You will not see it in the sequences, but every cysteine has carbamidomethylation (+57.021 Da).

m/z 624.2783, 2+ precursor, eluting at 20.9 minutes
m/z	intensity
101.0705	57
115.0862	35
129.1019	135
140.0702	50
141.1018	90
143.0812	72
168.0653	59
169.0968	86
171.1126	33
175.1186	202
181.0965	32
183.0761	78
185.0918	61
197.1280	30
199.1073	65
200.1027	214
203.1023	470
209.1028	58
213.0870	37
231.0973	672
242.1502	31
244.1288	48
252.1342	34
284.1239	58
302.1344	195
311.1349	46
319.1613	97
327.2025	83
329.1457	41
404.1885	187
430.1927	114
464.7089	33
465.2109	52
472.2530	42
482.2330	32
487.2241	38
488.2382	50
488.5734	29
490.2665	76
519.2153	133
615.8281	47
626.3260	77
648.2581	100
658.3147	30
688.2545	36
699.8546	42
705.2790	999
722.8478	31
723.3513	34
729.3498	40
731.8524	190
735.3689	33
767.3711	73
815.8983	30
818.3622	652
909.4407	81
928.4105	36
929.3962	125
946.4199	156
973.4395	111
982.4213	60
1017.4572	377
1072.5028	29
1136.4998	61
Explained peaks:
mz,ion
175.12,y1
404.19,y3
519.22,y4
648.26,y5
705.28,y6
818.36,y7
946.42,y8
1017.46,y9
231.10,b2
302.13,b3
430.19,b4
688.25,y6-NH3
928.41,y8-H2O
929.40,y8-NH3
464.71,y8-H2O(2+)
213.09,b2-H2O
284.12,b3-H2O
203.10,a2
171.11,internal LG
200.10,internal AQ
242.15,internal QL
311.13,internal EAQ-H2O
329.15,internal EAQ
101.07,immonium Q
Leading candidate: TEAQLGEDNDR (confident, 99%)
Mods: none
Precursor mass error: -0.4 ppm
Matched intensity: 68%
Backbone bonds with an ion: 8 of 10
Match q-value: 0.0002
Order not fixed by the main ion series: T1-E2, N9-D10

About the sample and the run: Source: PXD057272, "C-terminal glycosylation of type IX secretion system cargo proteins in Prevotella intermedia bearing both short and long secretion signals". Taxon: Prevotella intermedia ATCC 25611 = DSM 20706. Experimental condition: strain: ATCC 25611; medium: brain-heart infusion and tryptic soy broth with hemin, vitamin K and cysteine; time: 24 h growth. The protease used was trypsin. Which instrument? Orbitrap Fusion Lumos.